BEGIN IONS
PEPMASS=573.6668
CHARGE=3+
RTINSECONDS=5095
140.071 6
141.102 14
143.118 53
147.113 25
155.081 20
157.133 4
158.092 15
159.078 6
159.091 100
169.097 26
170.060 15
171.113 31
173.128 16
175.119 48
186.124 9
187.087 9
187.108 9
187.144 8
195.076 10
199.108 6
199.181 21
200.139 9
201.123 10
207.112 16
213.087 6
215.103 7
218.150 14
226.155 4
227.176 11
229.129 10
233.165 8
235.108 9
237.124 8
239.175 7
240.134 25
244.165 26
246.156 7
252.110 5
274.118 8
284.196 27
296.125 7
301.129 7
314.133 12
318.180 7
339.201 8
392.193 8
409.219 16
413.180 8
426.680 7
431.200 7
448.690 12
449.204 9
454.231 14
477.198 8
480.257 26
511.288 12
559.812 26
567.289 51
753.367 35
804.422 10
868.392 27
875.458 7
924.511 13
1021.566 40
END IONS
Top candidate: GILLFGPPGTGKSYLAK, 90%
Modifications: none
Elemental formula: C82H131N19O21
Monoisotopic mass: 1717.9767 Da
Precursor error: +1.1 ppm
Explained intensity: 26%
Neutral mass: 1717.979 Da
Order not shown by the fragments: G1-I2, L4-G6, G9-L15
Ion assignments:
143.12	a2
147.11	y1
171.11	b2
200.14	y2-H2O
201.12	y2-NH3
218.15	y2
284.20	b3
318.18	internal-LFG
511.29	y10^2
559.81	y11^2
924.51	y9
1021.57	y10

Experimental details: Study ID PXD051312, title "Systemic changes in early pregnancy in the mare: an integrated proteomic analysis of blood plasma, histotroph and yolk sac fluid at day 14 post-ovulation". Sample: Equus caballus. Digestion: trypsin. Fragmented by HCD.